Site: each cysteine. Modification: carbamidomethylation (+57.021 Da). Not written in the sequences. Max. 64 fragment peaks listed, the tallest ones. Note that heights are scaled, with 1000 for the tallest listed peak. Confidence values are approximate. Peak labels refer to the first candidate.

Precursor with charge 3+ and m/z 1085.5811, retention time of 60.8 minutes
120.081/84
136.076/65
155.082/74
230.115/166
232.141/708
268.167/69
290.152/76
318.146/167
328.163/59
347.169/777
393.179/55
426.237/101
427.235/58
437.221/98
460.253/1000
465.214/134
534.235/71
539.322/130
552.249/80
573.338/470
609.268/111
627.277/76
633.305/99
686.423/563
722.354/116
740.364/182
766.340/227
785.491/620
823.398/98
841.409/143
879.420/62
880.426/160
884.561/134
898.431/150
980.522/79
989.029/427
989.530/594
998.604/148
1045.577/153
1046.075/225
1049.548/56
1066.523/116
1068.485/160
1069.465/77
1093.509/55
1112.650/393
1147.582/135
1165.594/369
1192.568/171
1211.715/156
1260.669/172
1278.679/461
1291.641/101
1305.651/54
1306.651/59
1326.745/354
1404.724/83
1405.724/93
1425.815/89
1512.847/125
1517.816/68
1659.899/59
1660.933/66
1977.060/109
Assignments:
232.14,y2 +GR
347.17,y3 +N(deam)
460.25,y4 +L
573.34,y5 +I
686.42,y6 +L
785.49,y7 +V
884.56,y8 +V
998.60,y9 +N
1112.65,y10 +N
1211.72,y11 +V
1326.75,y12 +D
1425.82,y13 +V
1512.85,y14 +S
1977.06,y18
989.03,y18 2+
1045.58,y19 2+ +I
230.12,b2 +TQ
393.18,b3 +Y
627.28,b5 +SF
740.36,b6 +I
841.41,b7 +T
898.43,b8 +G
1066.52,b10 +PA
1165.59,b11 +V
1278.68,b12 +I
980.52,y18-NH3 2+
609.27,b5-H2O
722.35,b6-H2O
823.40,b7-H2O
880.43,b8-H2O
1147.58,b11-H2O
1260.67,b12-H2O
155.08,internal-GP
268.17,internal-PAV
318.15,internal-PGY
328.16,internal-VNN
427.24,internal-VNNV
465.21,internal-PGYF
552.25,internal-PGYFS
120.08,imm(F)
136.08,imm(Y)
989.53,y18 2+ M+1
1046.08,y19 2+ M+1
Peptide: TQYSFITGPAVIPGYFSVDVNNVVLILN(deam)GR (99%)
Mods: deamidation on N28 | Chemical formula: C151H232N36O44 | Theoretical neutral mass: 3253.7023 Da | Precursor error: +5.9 ppm | Share of listed intensity explained: 84% | Protein match: Ribitol-5-phosphate xylosyltransferase 1 (RXYLT1, Q9Y2B1) | Position in protein: 140-169 | Neutral mass: 3253.721 Da | Order taken from the database: T1-Q2, S4-F5, P9-A10, P13-F16, G29-R30

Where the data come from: The sample originates from Homo sapiens. Protein digestion was performed with trypsin. Fragmentation: HCD.